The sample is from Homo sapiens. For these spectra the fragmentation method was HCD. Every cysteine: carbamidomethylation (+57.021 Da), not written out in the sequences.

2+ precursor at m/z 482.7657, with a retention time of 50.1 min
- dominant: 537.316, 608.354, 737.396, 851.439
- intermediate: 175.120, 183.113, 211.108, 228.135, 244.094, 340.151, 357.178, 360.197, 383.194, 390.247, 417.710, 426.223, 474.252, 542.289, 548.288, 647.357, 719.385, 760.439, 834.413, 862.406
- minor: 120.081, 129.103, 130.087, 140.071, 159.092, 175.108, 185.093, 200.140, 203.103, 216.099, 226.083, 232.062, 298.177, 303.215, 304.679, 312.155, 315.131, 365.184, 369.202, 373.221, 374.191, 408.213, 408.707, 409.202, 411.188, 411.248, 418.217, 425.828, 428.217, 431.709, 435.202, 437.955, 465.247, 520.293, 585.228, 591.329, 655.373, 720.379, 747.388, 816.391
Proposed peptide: LNEAFSKR [0.99]
Elemental formula: C42H69N13O13; Calculated monoisotopic mass: 963.5138 Da; Precursor mass error: +3.2 ppm; Explained intensity: 73%; Cleavages seen: 7 of 7; Organism: Homo sapiens; Precursor neutral mass: 963.517 Da; Order not shown by the fragments: none
Annotation: y1 (175.120); y2 (303.215); y3 (390.247); y4 (537.316); y5 (608.354); y5 2+ (304.679); y6 (737.396); y6 2+ (369.202); y7 (851.439); y7 2+ (426.223); b2 (228.135); b3 (357.178); b4 (428.217); y3-NH3 (373.221); y4-NH3 (520.293); y5-NH3 (591.329); y6-H2O (719.385); y6-H2O 2+ (360.197); y7-NH3 (834.413); y7-NH3 2+ (417.710); b2-NH3 (211.108); b3-NH3 (340.151); b4-NH3 (411.188); a2 (200.140); parent-NH3 2+ (474.252); int NE-CO (216.099); int NE-H2O (226.083); int NE (244.094); int NEA (315.131); imm(F) (120.081)